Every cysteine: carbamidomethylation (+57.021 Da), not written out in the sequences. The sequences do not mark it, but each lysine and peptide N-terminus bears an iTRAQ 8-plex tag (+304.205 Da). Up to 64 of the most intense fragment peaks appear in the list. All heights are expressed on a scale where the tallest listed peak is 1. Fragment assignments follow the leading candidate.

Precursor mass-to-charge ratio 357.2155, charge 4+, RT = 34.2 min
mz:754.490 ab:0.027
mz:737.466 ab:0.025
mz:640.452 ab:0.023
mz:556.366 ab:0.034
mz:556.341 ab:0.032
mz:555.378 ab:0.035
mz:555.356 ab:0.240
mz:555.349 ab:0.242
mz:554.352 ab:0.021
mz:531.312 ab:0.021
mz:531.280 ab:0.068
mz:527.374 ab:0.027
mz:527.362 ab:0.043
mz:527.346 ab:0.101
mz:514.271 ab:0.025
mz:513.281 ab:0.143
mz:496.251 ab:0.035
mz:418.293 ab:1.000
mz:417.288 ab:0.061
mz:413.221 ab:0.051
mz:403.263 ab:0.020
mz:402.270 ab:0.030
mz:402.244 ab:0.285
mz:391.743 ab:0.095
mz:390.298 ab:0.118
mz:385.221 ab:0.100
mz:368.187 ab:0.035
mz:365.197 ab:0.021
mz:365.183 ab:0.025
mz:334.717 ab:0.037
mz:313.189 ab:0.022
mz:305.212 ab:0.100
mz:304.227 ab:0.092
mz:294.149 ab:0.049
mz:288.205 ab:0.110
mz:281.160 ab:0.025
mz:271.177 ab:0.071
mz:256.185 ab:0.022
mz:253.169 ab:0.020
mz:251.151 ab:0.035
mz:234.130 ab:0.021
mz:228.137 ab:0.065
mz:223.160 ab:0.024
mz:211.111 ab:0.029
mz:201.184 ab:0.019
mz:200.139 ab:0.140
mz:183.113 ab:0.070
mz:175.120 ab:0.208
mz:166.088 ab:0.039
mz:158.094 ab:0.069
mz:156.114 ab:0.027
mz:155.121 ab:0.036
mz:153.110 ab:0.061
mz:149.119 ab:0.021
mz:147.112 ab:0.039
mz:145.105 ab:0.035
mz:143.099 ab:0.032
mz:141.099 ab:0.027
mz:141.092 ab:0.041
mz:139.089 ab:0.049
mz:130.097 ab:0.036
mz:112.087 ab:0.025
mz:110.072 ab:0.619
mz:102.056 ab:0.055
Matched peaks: immonium E (102.056) | immonium H (110.072) | immonium R-17 (112.087) | y1-17 (158.094) | y1 (175.120) | internal HI (251.151) | y2-17 (271.177) | y2 (288.205) | tag ion (305.212) | b3(2+) (334.717) | y3-17 (385.221) | a1 (390.298) | b4(2+) (391.743) | y3 (402.244) | b1 (418.293) | y4-18 (513.281) | y4-17 (514.271) | a2 (527.362) | y4 (531.280) | b2 (555.356) | a3 (640.452)
Match: LHINIENLR
ID confidence: 99%
Intensity explained: 65%
Cleavages seen: 8 of 8
Protein: FHA domain-containing protein (SLMAP, A0ABI7ZV68)
Protein positions: 572-580

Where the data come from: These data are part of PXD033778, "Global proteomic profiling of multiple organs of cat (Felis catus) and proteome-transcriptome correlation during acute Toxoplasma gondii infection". The sample was sourced from Felis catus. Sample details: time: 7 days post-infection. Digestion: trypsin. Tandem mass spectra were obtained on TripleTOF 5600.